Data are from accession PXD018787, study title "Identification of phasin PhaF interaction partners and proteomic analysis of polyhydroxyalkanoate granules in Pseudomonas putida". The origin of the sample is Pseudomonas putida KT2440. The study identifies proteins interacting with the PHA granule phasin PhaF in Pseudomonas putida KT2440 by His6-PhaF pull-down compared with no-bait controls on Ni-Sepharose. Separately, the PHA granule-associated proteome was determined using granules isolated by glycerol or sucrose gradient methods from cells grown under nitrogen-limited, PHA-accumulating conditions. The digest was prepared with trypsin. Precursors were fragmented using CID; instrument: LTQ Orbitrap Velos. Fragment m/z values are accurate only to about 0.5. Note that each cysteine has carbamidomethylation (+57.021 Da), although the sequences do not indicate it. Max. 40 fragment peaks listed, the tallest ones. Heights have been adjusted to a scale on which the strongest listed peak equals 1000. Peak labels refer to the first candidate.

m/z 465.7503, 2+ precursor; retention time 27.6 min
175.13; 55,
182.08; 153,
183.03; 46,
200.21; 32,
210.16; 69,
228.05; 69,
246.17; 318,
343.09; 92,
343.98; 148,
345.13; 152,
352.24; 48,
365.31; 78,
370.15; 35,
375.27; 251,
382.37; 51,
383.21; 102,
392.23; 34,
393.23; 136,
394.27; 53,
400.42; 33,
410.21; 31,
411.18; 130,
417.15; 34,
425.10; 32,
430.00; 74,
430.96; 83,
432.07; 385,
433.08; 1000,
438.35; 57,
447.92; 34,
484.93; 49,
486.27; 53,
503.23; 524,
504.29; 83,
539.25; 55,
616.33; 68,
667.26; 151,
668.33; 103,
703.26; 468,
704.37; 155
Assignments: y1 = 175.13; a2 = 200.21; b2-H2O = 210.16; y2 = 246.17; y6 2+ = 352.24; y3 = 375.27; b4-H2O = 410.21; b4-NH3 = 411.18; y4-NH3 = 486.27; y4 = 503.23; y4 isotope = 504.29; b5-NH3 = 539.25; y5 = 616.33; b6-H2O = 667.26; y6 = 703.26; y6 isotope = 704.37
Peptide: QVSIQEAR
Estimated probability: 99%
Modified residues: none | Bond coverage: 6 of 7 | Organism: Pseudomonas putida | Precursor neutral mass: 929.486 Da | Order not shown by the fragments: Q1-V2